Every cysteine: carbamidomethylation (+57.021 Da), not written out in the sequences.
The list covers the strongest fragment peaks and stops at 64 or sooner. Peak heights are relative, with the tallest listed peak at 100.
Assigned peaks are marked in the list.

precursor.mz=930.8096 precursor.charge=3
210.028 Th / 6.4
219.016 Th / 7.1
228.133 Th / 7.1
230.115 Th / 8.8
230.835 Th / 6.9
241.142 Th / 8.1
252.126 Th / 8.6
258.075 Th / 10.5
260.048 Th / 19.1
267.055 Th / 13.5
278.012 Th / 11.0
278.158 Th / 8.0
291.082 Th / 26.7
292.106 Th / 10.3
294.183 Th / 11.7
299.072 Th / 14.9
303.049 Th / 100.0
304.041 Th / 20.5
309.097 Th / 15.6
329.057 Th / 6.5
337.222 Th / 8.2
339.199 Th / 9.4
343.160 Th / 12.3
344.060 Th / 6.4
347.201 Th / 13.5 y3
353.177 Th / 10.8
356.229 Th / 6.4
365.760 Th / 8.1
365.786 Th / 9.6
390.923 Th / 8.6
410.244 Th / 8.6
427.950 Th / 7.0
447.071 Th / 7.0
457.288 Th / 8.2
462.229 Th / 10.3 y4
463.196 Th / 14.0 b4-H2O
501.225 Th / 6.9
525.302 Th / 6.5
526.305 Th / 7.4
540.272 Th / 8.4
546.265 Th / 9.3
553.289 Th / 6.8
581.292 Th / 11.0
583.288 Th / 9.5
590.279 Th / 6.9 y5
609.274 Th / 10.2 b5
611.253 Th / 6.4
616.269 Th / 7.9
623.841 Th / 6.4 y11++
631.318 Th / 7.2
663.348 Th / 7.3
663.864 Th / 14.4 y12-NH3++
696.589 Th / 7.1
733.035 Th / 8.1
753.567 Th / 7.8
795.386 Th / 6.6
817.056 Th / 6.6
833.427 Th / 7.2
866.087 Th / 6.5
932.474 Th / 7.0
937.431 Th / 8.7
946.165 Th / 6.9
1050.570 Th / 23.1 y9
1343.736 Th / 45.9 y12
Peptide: FMTTQPQLNVTDAPPVLFTVQDTAR
Assignment confidence: very likely
Molecular formula: C124H196N32O39S | Calculated monoisotopic mass: 2789.4058 Da | Precursor mass error: +0.4 ppm | Share of listed intensity explained: 19% | Bonds covered: 7 of 24 | Precursor neutral mass: 2789.407 Da | Specificity: one end was not made by the enzyme | Order taken from the database: F1-Q5, P6-A13, P15-V16, L17-V20, T23-R25

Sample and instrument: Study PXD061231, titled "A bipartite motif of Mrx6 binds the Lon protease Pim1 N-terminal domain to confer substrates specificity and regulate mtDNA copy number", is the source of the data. Organism: Saccharomyces cerevisiae. The study asks how the Pet20-domain protein Mrx6, with Pet20 and Mam33, regulates mitochondrial DNA copy number in budding yeast through the Lon protease Pim1. Mitochondrial proteomes and immunoprecipitates from wild-type and mutant strains were analysed by LC-MS/MS to find proteins stabilised when the Mrx6-Pim1 interaction is lost. The sample: material: mitochondria. Cleaved with trypsin. Spectra from impact II. Fragment m/z values are singly charged equivalents where a charge could be assigned, and as recorded otherwise.